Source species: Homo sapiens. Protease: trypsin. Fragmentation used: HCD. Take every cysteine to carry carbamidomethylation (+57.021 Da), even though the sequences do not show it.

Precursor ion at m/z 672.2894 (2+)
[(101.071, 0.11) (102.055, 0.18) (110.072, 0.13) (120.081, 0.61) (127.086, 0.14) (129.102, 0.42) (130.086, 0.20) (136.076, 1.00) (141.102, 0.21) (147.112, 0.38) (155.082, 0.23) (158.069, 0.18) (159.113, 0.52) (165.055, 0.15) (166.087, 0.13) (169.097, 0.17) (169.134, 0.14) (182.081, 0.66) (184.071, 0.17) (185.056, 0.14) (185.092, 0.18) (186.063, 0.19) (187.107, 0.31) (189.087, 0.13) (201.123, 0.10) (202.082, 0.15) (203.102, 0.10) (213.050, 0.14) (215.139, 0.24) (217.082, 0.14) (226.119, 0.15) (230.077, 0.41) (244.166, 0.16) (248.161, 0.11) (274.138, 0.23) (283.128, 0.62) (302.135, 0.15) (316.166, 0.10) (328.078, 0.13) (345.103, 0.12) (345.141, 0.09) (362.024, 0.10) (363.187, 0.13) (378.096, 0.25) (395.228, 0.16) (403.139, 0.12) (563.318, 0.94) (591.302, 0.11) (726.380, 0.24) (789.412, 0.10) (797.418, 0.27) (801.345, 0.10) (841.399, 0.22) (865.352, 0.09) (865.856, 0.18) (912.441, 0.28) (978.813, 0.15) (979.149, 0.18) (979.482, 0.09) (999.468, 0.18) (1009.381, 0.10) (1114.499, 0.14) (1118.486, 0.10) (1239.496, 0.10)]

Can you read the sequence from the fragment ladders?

In neutral form, the 2+ precursor at m/z 672.2894 has a mass of 1342.564 Da.

Start at 19.018 (water plus a proton) and follow the y series from the C-terminus:
y1 147.112: +128.094 = K
y2 248.161: +101.049 = T
y3 395.228: +147.067 = F
y5 563.318: +168.090 = a mass that would fit A + P
y6 726.380: +163.062 = Y
y7 797.418: +71.038 = A
y8 912.441: +115.023 = D
y9 999.468: +87.027 = S
y10 1114.499: +115.031 = D
Last y ion to MH+: 229.07 = a mass that would fit D + N

b ladder as read from the N-terminus, with a proton (1.007) as the base:
b2 230.077: +229.070 = a mass that would fit D + N
b3 345.103: +115.026 = D

From these steps alone: <gap 229.070>DSDAY<gap 168.090>FTK.

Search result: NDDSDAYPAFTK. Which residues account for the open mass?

229.070: ND, 229.070 by calculation
168.090: PA, 168.090 by calculation
Its calculated mass is 1342.568 Da, and the precursor gives 1342.564.

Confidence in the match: 99%
Fragment annotation:
  120.081 immonium F
  129.102 y1-H2O
  130.086 y1-NH3
  136.076 immonium Y
  147.112 y1
  202.082 a2
  213.050 b2-NH3
  230.077 b2
  248.161 y2
  316.166 PAF internal
  328.078 b3-NH3
  345.103 b3
  395.228 y3
  563.318 y5
  726.380 y6
  797.418 y7
  912.441 y8
  999.468 y9
  1114.499 y10